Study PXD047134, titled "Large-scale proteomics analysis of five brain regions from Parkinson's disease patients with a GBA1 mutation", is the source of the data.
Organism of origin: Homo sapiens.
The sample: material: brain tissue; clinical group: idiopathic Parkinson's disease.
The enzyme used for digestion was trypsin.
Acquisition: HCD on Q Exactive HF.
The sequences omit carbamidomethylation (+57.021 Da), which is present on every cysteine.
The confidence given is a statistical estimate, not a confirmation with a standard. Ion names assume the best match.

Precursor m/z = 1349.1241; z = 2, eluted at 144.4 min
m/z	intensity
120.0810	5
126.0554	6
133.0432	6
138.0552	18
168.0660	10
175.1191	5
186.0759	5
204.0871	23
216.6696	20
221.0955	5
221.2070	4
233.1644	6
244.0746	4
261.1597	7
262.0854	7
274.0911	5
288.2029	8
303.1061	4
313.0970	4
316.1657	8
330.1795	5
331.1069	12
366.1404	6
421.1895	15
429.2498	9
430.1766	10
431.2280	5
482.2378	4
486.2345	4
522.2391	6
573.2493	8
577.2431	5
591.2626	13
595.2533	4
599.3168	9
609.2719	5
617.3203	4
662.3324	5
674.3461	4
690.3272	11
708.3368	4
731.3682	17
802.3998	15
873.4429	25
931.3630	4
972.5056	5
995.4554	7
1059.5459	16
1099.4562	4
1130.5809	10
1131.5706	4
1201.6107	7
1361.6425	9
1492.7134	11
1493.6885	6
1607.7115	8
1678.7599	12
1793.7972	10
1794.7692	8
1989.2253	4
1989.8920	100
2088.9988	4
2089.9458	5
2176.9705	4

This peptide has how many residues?
26 amino acid residues.

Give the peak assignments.
* 175.12 = y1 +R
* 288.20 = y2 +L
* 617.32 = y5 +AEE
* 674.35 = y6 +G
* 731.37 = y7 +G
* 802.40 = y8 +A
* 873.44 = y9 +A
* 972.51 = y10 +V
* 1059.55 = y11 +S
* 1130.58 = y12 +A
* 1201.61 = y13 +A
* 1361.64 = y14 +C
* 1607.71 = y16 +DM
* 1678.76 = y17 +A
* 1793.80 = y18 +D
* 1989.89 = y20 +PV
* 995.46 = y20^2
* 2089.00 = y21 +V
* 261.16 = b2 +FI
* 421.19 = b3 +C
* 522.24 = b4 +T
* 609.27 = b5 +S
* 708.34 = b6 +V
* 599.32 = y5-18
* 591.26 = b5-18
* 690.33 = b6-18
* 233.16 = a2
* 244.07 = CT-18 internal
* 262.09 = CT internal
* 120.08 = Imm-F
* 133.04 = Imm-C(cam)

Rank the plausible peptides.
FICTSVPVDADMCAASVAAGGAEELR
Est. probability: 99%

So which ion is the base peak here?
It is y20 at m/z 1989.8920: the last 20 residues (PVDADMCAASVAAGGAEELR), charge 1+.

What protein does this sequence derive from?
Neuronal pentraxin-1 (NPTX1, Q15818), residues 30 to 55.

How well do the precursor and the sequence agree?
The calculated m/z equals 1349.1195; accordingly, the error equals +3.4 ppm.